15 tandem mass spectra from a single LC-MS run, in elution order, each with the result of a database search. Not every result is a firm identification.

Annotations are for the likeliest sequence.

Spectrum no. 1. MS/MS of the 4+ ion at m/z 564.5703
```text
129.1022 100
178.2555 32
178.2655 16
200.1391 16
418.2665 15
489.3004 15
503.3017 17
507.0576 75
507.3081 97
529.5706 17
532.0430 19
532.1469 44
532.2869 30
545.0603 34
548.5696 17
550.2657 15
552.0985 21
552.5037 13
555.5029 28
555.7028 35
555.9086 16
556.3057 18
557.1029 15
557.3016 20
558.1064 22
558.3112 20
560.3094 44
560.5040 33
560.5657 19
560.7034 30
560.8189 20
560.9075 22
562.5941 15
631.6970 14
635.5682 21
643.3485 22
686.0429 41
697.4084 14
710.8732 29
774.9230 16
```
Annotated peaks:
550.2657  y5+
710.8732  y13++
774.9230  y14++ +K
643.3485  y17+++ +HNK
686.0429  y18+++ +K
200.1391  b2+ +AK
418.2665  b7++
697.4084  b19+++
548.5696  prec-CH4SO++++
560.3094  prec-NH3++++
Sequence: AKKHNKKGLKKMQANNAKAM(ox)
Est. probability: 75%
Other contenders: AKKHNKKGLKKM(ox)QANNAKAM (10%)
Same sequence; the site is what is uncertain.
Protein: Large ribosomal subunit protein eL29 (RPL29, P47914) | Residues: 46-65 | Protein's organism: Homo sapiens | Observed mass: 2254.252 Da

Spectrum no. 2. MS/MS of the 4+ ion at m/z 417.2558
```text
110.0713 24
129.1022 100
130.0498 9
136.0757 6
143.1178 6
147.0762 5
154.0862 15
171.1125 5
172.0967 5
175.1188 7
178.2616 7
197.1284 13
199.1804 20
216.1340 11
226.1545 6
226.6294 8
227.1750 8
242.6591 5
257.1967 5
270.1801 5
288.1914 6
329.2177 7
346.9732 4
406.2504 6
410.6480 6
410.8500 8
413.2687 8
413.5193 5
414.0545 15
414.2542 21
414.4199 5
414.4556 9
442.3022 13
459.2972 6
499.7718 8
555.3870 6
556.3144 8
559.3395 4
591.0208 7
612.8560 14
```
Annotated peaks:
147.0762  y1+ +Q
499.7718  y9++
556.3144  y10++ +I
612.8560  y11++ +I
216.1340  b2+ +SK
329.2177  b3+ +I
442.3022  b4+ +I
555.3870  b5+ +I
130.0498  y1-NH3+
110.0713  imm. H
Sequence: SKIIIIKKGHAKDSQ
Est. probability: 90%
PTMs: none | Intensity explained: 24% | Protein: Insulin-like growth factor-binding protein 3 (IGFBP3, P17936) | Residues: 170-184 | Protein's organism: Homo sapiens | Observed mass: 1664.994 Da | Residues whose order the peaks leave open: S1-K2, K7-S14

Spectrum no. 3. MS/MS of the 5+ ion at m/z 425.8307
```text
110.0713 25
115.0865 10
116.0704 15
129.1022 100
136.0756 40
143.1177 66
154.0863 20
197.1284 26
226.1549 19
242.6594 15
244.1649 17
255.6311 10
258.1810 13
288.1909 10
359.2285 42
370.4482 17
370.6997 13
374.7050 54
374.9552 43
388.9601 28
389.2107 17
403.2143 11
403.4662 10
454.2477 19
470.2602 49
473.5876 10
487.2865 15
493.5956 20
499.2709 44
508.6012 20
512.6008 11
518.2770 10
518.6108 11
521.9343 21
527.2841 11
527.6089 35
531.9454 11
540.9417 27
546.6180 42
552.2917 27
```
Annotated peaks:
116.0704  y1+ +P
244.1649  y2+ +K
470.2602  y4+ +PE
226.1549  b2+ +KP
527.2841  b5+ +DSV
255.6311  b5-NH3++
136.0756  imm. Y
Sequence: KPDSVGDLVIPYNEKPEKP
Est. probability: 90%
PTMs: none | Intensity explained: 16% | Protein: Regulator of G-protein signaling 5 (RGS5, O15539) | Residues: 29-47 | Protein's organism: Homo sapiens | Observed mass: 2124.117 Da | Residues whose order the peaks leave open: K1-P2, D3-V5, G6-K15, P16-E17

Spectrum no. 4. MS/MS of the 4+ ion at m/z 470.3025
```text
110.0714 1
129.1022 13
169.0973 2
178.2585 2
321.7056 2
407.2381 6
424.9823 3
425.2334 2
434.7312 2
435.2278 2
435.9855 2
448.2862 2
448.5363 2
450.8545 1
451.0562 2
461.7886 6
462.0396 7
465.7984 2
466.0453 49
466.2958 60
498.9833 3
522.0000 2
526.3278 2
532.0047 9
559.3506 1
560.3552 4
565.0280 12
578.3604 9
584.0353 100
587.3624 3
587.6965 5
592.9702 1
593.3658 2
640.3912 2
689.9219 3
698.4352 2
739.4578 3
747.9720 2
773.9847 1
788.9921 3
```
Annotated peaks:
698.4352  y12++
747.9720  y13++ +V
498.9833  y13+++
532.0047  y14+++ +V
565.0280  y15+++ +V
584.0353  y16+++ +G
522.0000  b14+++
640.3912  y11-NH3++
689.9219  y12-NH3++
739.4578  y13-NH3++
788.9921  y14-NH3++
169.0973  b2-NH3+
773.9847  b14-NH3++
465.7984  prec-H2O++++
466.0453  prec-NH3++++
466.2958  prec-NH3++++ isotope
Sequence: KGVVVVIKRRSGQRKPA
Est. probability: 90%
PTMs: none | Intensity explained: 76% | Protein: Large ribosomal subunit protein eL28 (RPL28, P46779) | Residues: 58-74 | Protein's organism: Homo sapiens | Observed mass: 1877.181 Da | Residues whose order the peaks leave open: V6-R14, K15-A17

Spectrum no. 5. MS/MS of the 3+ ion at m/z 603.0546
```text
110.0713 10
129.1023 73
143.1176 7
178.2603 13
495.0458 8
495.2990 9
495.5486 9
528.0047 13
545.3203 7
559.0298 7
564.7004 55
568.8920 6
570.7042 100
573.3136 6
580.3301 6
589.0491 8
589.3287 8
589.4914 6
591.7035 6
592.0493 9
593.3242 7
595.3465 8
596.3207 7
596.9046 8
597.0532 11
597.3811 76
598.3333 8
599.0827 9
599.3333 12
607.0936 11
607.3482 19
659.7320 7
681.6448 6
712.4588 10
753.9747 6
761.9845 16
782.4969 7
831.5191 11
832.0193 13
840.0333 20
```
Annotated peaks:
712.4588  y12++
761.9845  y13++ +V
840.0333  y15++ +GV
782.4969  b14++
831.5191  y15-NH3++
597.0532  prec-H2O+++
597.3811  prec-NH3+++
832.0193  y15-NH3++ isotope
Sequence: KGVVVVIKRRSGQRKP
Est. probability: 90%
PTMs: none | Intensity explained: 26% | Protein: Large ribosomal subunit protein eL28 (RPL28, P46779) | Residues: 58-73 | Protein's organism: Homo sapiens | Observed mass: 1806.142 Da | Residues whose order the peaks leave open: G2-V3, V5-R14, K15-P16

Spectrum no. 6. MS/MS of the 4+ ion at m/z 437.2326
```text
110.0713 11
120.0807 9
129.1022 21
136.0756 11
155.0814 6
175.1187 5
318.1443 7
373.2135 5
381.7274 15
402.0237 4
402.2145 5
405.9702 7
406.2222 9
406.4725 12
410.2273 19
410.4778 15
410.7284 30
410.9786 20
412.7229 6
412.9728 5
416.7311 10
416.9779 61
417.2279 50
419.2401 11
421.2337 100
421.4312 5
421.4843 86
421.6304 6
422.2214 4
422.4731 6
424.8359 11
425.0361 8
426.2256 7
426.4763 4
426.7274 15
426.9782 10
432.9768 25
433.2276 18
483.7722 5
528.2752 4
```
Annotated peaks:
417.2279  y7++
432.9768  prec-NH3++++
120.0807  imm. F
433.2276  prec-NH3++++ isotope
Sequence: KGDPFLASPTSDREII
Est. probability: 60%
Other contenders: other (40%)
Observed mass: 1744.901 Da

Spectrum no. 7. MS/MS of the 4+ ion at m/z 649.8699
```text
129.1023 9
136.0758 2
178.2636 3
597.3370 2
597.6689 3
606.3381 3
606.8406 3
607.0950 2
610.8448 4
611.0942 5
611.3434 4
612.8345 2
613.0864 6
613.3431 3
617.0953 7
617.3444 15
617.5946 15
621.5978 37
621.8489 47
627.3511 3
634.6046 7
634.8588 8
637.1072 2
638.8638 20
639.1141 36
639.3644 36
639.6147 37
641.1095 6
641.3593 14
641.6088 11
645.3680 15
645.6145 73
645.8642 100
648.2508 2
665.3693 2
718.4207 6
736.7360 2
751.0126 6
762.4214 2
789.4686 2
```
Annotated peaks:
718.4207  y6+
789.4686  y7+ +A
762.4214  y13++
736.7360  b18+++
645.3680  prec-H2O++++
645.6145  prec-NH3++++
136.0758  imm. Y
645.8642  prec-NH3++++ isotope
Sequence: VQRLTYRRRLSYNTASNKTRL
Est. probability: 60%
Other contenders: other (40%)
Observed mass: 2595.450 Da

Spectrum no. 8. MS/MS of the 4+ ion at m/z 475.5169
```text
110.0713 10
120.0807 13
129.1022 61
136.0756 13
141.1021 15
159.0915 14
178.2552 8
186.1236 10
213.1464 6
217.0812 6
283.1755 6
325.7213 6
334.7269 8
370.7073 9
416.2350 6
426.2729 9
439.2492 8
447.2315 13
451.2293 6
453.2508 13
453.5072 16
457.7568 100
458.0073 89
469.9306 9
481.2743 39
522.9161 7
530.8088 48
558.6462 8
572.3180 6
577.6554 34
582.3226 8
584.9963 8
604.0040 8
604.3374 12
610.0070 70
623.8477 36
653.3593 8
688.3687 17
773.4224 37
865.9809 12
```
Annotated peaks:
481.2743  y9++
530.8088  y10++ +V
623.8477  y11++ +W
416.2350  y11+++
688.3687  y12++ +E
773.4224  y14++ +GL
558.6462  y15+++ +K
865.9809  y16++ +G
577.6554  y16+++
610.0070  y17+++ +P
457.7568  y17++++
653.3593  b7+
141.1021  a2+
186.1236  int GK
217.0812  int TD
283.1755  int PGK
582.3226  int PGKGLE
159.0915  imm. W
458.0073  y17++++ isotope
Sequence: APGKGLEWVGRIKSKTDG
Est. probability: 90%
PTMs: none | Intensity explained: 69% | Protein: Immunoglobulin heavy variable 3-15 (IGHV3-15, A0A0B4J1V0) | Residues: 59-76 | Protein's organism: Homo sapiens | Observed mass: 1898.038 Da | Residues whose order the peaks leave open: G5-L6, G10-G18

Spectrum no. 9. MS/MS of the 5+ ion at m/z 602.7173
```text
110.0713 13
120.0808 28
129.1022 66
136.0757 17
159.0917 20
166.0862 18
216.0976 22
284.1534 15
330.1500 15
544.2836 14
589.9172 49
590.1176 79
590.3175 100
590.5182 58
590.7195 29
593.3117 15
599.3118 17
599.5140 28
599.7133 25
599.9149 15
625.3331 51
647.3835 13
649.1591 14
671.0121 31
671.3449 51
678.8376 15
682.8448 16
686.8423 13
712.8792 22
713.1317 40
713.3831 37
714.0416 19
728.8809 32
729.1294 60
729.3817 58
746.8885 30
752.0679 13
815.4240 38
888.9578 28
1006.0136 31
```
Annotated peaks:
166.0862  y1+ +F
625.3331  y9++
682.8448  y10++ +D
746.8885  y11++ +K
815.4240  y12++ +H
888.9578  y13++ +F
1006.0136  y15++ +PH
671.0121  y15+++
330.1500  b6++
589.9172  prec-CH4SO^5
599.3118  prec-NH3^5
110.0713  imm. H
120.0808  imm. F
159.0917  imm. W
590.1176  prec-CH4SO^5 isotope
590.3175  prec-CH4SO^5 2nd isotope
590.5182  prec-CH4SO^5 3rd isotope
599.5140  prec-NH3^5 isotope
599.7133  prec-NH3^5 2nd isotope
599.9149  prec-NH3^5 3rd isotope
671.3449  y15+++ isotope
Sequence: PSRNGM(ox)VLKPHFHKDWQRRVATWF
Est. probability: 90%
PTMs: oxidation on M6 | Intensity explained: 59% | Protein: Large ribosomal subunit protein eL13 (RPL13, P26373) | Residues: 3-26 | Protein's organism: Homo sapiens | Observed mass: 3008.550 Da | Residues whose order the peaks leave open: P1-M6, V7-K9, P10-H11, W16-W23

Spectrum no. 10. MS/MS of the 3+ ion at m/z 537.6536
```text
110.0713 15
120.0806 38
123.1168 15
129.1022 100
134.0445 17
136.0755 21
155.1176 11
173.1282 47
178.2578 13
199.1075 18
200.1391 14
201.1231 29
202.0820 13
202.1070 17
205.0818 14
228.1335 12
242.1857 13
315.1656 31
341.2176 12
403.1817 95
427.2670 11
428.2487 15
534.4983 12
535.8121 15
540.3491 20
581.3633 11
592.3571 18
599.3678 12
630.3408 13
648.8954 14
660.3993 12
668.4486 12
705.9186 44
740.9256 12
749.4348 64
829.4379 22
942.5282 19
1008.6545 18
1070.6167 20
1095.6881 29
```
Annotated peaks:
134.0445  y1+ +D
205.0818  y2+ +A
403.1817  y4+ +PT
630.3408  y6+ +KV
829.4379  y8+ +AQ
942.5282  y9+ +L
1070.6167  y10+ +K
535.8121  y10++
592.3571  y11++ +I
648.8954  y12++ +L
705.9186  y13++ +N
749.4348  y14++ +S
201.1231  b2+ +LS
315.1656  b3+ +N
428.2487  b4+ +L
740.9256  y14-NH3++
173.1282  a2+
199.1075  int PT
200.1391  int NL-CO
202.0820  int SN
228.1335  int NL
242.1857  int IK
341.2176  int NLI
427.2670  int AQKV
Sequence: LSNLIKLAQKVPTAD
Est. probability: 99%
PTMs: none | Intensity explained: 62% | Protein: Vitamin D-binding protein (GC, P02774) | Residues: 233-247 | Protein's organism: Homo sapiens | Observed mass: 1609.939 Da | Residues whose order the peaks leave open: A8-Q9, K10-V11, P12-T13

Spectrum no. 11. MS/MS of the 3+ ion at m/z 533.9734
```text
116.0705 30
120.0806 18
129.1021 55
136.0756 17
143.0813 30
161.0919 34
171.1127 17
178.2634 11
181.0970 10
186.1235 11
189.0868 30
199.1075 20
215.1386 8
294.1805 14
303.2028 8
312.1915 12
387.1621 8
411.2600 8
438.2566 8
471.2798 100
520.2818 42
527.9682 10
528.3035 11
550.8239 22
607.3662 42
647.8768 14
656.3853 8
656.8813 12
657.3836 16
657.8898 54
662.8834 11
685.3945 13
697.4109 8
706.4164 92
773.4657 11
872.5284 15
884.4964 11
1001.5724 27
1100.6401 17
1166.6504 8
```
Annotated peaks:
303.2028  y3+ +GKV
773.4657  y7+
872.5284  y8+ +V
1001.5724  y9+ +E
1100.6401  y10+ +V
550.8239  y10++
607.3662  y11++ +L
657.8898  y12++ +T
706.4164  y13++ +P
471.2798  y13+++
189.0868  b2+ +ST
697.4109  y13-H2O++
161.0919  a2+
527.9682  prec-H2O+++
171.1127  int LG
181.0970  int TP-H2O
186.1235  int GK
199.1075  int TP
215.1386  int TL
294.1805  int PTL-H2O
312.1915  int PTL
411.2600  int PTLV
528.3035  prec-H2O+++ isotope
Sequence: STPTLVEVSRNLGKV
Est. probability: 99%
PTMs: none | Intensity explained: 65% | Protein: Albumin (ALB, P02768) | Residues: 443-457 | Protein's organism: Homo sapiens | Observed mass: 1598.898 Da | Residues whose order the peaks leave open: S1-T2, S9-L12, G13-V15

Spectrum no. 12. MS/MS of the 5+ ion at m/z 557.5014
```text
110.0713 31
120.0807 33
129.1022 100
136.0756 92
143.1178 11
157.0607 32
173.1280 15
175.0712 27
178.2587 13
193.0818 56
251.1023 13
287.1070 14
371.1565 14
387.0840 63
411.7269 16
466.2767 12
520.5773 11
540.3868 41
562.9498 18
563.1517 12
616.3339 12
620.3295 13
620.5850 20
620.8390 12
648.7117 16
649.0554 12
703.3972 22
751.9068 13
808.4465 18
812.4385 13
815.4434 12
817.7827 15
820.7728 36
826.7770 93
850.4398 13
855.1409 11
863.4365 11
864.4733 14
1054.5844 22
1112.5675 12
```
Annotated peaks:
193.0818  y2+ +SS
850.4398  b7+
1112.5675  b9+ +YV
751.9068  b12++ +YKV
808.4465  b13++ +L
1054.5844  b17++
703.3972  b17+++
826.7770  b21+++
864.4733  b22+++ +I
175.0712  y2-H2O+
251.1023  int SY
371.1565  int PDTG
110.0713  imm. H
136.0756  imm. Y
Sequence: RKESYSVYVYKVLKQVHPDTGISS
Est. probability: 90%
PTMs: none | Intensity explained: 43% | Observed mass: 2782.471 Da | Residues whose order the peaks leave open: R1-V7, Y8-V9, Y10-V12, K14-H17, P18-G21

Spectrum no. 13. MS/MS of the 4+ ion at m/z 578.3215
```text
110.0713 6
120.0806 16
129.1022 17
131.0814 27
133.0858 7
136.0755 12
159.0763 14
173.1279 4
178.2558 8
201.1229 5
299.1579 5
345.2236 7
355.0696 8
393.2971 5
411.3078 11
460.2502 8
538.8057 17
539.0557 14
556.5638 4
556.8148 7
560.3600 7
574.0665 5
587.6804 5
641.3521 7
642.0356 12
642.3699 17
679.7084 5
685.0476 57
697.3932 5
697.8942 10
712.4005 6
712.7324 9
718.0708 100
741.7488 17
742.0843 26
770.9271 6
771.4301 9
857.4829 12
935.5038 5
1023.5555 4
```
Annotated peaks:
345.2236  y3+ +AVR
460.2502  y4+ +D
299.1579  y5++ +H
1023.5555  y9+
587.6804  y15+++
642.0356  y16+++ +Y
685.0476  y17+++ +E
718.0708  y18+++ +V
538.8057  y18++++
741.7488  y19+++ +A
556.5638  y19++++
159.0763  b2+ +SA
857.4829  b15++
679.7084  b18+++ +HDA
131.0814  a2+
574.0665  prec-NH3++++
110.0713  imm. H
136.0755  imm. Y
539.0557  y18++++ isotope
556.8148  y19++++ isotope
642.3699  y16+++ isotope
742.0843  y19+++ isotope
Sequence: SAVEYIRALQRLLAEHDAVR
Est. probability: 98%
PTMs: none | Intensity explained: 73% | Protein: Achaete-scute homolog 2 (ASCL2, Q99929) | Residues: 94-113 | Protein's organism: Homo sapiens | Observed mass: 2309.257 Da | Residues whose order the peaks leave open: I6-R11, L12-E15, V19-R20

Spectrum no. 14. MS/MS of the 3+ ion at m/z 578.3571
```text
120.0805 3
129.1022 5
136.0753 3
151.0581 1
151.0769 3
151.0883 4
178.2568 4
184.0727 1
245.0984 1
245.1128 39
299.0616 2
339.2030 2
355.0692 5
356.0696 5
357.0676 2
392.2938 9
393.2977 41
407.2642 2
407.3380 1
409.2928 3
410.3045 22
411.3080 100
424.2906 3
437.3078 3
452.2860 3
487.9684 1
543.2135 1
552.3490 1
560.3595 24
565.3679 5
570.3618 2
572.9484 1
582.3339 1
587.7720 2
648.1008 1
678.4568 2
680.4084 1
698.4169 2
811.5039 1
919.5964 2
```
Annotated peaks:
245.1128  y2+ +PE
339.2030  b4+
452.2860  b5+ +L
565.3679  b6+ +L
678.4568  b7+ +L
919.5964  b9+ +LQ
424.2906  a5+
Sequence: LGPALLLLQKQLSLPE
Est. probability: 90%
PTMs: none | Intensity explained: 18% | Protein: Matrix metalloproteinase-9 (MMP9, P14780) | Residues: 67-82 | Protein's organism: Homo sapiens | Observed mass: 1732.049 Da | Residues whose order the peaks leave open: L1-A4, L8-Q9, K10-L14, P15-E16

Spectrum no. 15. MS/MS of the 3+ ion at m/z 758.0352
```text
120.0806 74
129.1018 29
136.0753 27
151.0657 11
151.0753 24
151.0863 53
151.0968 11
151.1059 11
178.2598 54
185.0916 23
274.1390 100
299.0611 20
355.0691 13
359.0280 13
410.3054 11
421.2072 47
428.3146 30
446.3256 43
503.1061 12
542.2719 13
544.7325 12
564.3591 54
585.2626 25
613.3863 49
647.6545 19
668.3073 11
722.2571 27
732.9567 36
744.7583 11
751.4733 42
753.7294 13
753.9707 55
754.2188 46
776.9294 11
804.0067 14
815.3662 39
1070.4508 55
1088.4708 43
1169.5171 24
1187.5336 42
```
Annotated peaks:
274.1390  y3+ +PSA
421.2072  y4+ +F
542.2719  b4+
815.3662  b7+ +GSE
1088.4708  b10+ +ADS
544.7325  b10++
1187.5336  b11+ +V
668.3073  b6-H2O+
1070.4508  b10-H2O+
1169.5171  b11-H2O+
585.2626  b11-H2O++
185.0916  int PS
120.0806  imm. F
136.0753  imm. Y
Sequence: HIYQGSEADSVFSGFLIFPSA
Est. probability: 90%
PTMs: none | Intensity explained: 43% | Protein: Complement C1q subcomponent subunit A (C1QA, P02745) | Residues: 225-245 | Protein's organism: Homo sapiens | Observed mass: 2271.084 Da | Residues whose order the peaks leave open: H1-Q4, G5-E7, A8-S10, F12-I17, P19-A21

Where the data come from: Material from Homo sapiens was analysed. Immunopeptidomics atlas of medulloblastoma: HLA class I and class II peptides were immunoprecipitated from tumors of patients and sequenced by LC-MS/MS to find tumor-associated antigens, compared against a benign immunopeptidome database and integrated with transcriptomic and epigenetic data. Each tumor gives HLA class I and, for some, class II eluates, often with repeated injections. The sample: material: brain tumor tissue; clinical group: medulloblastoma; extract: HLA class II immunoprecipitation (Tü39 and L243). Take into account that no protease digestion was applied to these peptides. Which instrument and fragmentation? Orbitrap Fusion Lumos and HCD.